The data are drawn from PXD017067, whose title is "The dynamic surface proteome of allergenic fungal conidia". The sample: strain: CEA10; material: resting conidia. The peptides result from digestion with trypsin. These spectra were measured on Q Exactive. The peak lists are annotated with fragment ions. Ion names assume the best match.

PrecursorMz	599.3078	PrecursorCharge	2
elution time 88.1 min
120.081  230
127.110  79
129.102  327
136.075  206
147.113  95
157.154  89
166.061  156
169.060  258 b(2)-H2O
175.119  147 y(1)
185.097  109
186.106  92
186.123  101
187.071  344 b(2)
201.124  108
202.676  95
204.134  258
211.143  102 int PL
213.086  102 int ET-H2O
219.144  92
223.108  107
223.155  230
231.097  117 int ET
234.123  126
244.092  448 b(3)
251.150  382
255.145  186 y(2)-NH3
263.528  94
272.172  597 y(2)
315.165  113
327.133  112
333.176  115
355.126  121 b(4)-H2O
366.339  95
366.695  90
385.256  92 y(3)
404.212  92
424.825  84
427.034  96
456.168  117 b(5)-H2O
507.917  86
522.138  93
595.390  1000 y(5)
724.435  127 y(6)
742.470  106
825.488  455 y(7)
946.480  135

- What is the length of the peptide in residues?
  Peptide length = 11 residues.

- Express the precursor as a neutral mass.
  (m/z − 1.00728) × 2 = 1196.601 Da.

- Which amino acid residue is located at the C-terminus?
  Arginine (R).

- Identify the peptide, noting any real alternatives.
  {"[+42.0106]-SGGETEPLLPR": "confident"}

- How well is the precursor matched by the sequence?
  Against the calculated m/z of 599.3091, the error is -2.2 ppm.

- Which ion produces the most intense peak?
  m/z 595.390 is y(5): the last 5 residues (PLLPR), charge 1+.

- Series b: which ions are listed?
  b2 and b3.

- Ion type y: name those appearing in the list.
  y1, y2, y3, y5, y6 and y7.